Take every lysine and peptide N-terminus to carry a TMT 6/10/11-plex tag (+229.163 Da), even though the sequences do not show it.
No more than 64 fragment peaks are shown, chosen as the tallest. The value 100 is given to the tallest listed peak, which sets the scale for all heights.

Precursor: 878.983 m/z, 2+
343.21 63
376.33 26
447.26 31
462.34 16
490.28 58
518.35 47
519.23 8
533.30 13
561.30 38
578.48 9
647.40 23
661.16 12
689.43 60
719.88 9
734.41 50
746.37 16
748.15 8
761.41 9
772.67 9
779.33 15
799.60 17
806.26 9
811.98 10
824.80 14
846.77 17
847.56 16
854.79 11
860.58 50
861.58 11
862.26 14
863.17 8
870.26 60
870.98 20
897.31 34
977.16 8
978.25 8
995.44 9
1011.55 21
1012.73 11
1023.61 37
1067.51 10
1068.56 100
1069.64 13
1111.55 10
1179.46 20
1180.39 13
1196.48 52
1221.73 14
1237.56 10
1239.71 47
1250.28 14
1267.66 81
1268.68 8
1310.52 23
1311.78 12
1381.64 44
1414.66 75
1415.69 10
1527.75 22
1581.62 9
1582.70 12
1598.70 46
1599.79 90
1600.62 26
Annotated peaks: 343.21 -> b1 | 376.33 -> y1 | 447.26 -> y2 | 462.34 -> a2 | 490.28 -> b2 | 518.35 -> y3 | 519.23 -> y3 13C | 533.30 -> a3 | 561.30 -> b3 | 647.40 -> y4 | 689.43 -> b4 | 734.41 -> y5 | 746.37 -> b5 | 860.58 -> b6 | 861.58 -> b6 13C | 870.26 -> precursor-18(2+) | 897.31 -> y6 | 1011.55 -> y7 | 1012.73 -> y7 13C | 1023.61 -> b7 | 1068.56 -> y8 | 1069.64 -> y8 13C | 1196.48 -> y9 | 1239.71 -> b9 | 1267.66 -> y10 | 1268.68 -> y10 13C | 1310.52 -> b10 | 1381.64 -> b11 | 1414.66 -> y11 | 1415.69 -> y11 13C
Best hit: LFAQGNYSEAAK (confidence 99%)
Modified residues: only the fixed ones; Elemental formula: C74[13C]8H127N17[15N]2O23; Calculated mass: 1755.9561 Da; Share of listed intensity explained: 67%; Backbone bonds with an ion: 11 of 11; Source protein: Clathrin heavy chain 1 (CLTC, Q00610); Taxon: Homo sapiens; Observed mass: 1755.951 Da

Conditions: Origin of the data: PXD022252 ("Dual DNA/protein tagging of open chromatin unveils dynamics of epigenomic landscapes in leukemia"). Sample source (organism): Homo sapiens. Conditions of this sample: material: nuclear lysate; extract: streptavidin enrichment of biotin-tagged chromatin proteins. Digestion protease: trypsin. Spectra were acquired by CID fragmentation; the instrument was LTQ Orbitrap. Expect fragment mass errors of up to 0.5 m/z.